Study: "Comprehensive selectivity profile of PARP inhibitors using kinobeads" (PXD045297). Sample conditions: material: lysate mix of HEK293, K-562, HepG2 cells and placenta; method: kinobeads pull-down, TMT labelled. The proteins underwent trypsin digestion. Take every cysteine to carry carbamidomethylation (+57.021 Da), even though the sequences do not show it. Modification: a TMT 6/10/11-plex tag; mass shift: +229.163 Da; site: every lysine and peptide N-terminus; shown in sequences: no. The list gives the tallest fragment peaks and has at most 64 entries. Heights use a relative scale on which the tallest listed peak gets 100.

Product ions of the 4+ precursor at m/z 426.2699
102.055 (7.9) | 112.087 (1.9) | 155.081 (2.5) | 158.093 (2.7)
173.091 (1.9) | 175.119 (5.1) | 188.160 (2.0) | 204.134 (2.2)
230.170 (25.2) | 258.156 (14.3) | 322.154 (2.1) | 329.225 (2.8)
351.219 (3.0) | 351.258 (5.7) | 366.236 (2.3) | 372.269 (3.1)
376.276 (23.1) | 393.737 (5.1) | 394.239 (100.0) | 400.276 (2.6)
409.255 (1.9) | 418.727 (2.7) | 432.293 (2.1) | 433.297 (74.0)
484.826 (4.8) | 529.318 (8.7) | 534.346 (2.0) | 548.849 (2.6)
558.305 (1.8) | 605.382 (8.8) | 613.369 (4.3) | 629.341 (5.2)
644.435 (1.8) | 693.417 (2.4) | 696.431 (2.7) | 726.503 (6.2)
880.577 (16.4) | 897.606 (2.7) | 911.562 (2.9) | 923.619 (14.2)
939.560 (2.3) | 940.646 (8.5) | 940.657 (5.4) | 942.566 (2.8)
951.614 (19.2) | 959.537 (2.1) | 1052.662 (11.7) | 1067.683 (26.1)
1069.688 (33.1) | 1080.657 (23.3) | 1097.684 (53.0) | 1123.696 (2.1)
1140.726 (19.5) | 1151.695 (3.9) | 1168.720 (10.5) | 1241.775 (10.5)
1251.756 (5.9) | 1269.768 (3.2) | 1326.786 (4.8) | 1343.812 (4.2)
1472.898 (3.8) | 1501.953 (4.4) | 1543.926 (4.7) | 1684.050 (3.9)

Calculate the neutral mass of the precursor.
1701.050 Da, calculated as (m/z − 1.00728) × 4.

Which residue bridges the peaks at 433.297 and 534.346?
The spacing of 101.049 matches threonine (T), whose residue mass is 101.048.

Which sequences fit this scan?
KRPGAEATGK [0.99]

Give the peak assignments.
102.055: imm E, 112.087: imm R-NH3, 155.081: int(PG), 173.091: int(AT), 230.170: tag ion, 372.269: b2 2+, 376.276: y1, 433.297: y2, 484.826: b5 2+, 534.346: y3, 605.382: y4, 726.503: b2-NH3, 880.577: b4-NH3, 897.606: b4, 951.614: b5-NH3, 959.537: y8, 1069.688: a6, 1080.657: b6-NH3, 1097.684: b6, 1140.726: a7, 1151.695: b7-NH3, 1168.720: b7, 1241.775: a8, 1251.756: b8-H2O, 1269.768: b8, 1326.786: b9

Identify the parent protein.
Ephrin type-B receptor 4 (EPHB4, P54760), residues 149 to 158.

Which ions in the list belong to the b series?
b2, b4, b5, b6, b7, b8 and b9.

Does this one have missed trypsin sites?
Uncut after K1; total 1.

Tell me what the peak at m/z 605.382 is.
m/z 605.382, ion y4, the last 4 residues (ATGK), charge 1+.